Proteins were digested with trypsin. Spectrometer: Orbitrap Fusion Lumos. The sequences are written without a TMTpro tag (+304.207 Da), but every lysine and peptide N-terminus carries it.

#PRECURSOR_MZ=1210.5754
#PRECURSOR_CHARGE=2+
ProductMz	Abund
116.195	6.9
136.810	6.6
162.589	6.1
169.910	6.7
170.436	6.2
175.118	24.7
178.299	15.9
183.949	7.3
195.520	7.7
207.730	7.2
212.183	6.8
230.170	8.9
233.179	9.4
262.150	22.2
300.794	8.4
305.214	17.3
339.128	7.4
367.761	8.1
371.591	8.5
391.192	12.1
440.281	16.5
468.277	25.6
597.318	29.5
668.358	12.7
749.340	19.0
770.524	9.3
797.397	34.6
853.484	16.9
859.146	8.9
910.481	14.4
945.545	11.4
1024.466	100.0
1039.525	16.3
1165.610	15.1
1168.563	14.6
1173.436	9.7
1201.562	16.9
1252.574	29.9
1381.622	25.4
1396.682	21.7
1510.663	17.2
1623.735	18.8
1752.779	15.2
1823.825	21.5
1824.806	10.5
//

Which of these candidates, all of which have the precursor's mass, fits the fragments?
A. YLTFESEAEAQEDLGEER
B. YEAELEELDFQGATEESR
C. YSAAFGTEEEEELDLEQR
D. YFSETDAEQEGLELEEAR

(B)

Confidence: 0.99
Peak assignments:
m/z 175.118: y(1)
m/z 262.150: y(2)
m/z 305.214: cleaved tag
m/z 391.192: y(3)
m/z 440.281: a(1)
m/z 468.277: b(1)
m/z 597.318: b(2)
m/z 668.358: b(3)
m/z 749.340: y(7)
m/z 797.397: b(4)
m/z 910.481: b(5)
m/z 1024.466: y(9)
m/z 1039.525: b(6)
m/z 1168.563: b(7)
m/z 1201.562: precursor-H2O^2
m/z 1252.574: y(11)
m/z 1381.622: y(12)
m/z 1396.682: b(9)
m/z 1510.663: y(13)
m/z 1623.735: y(14)
m/z 1752.779: y(15)
m/z 1823.825: y(16)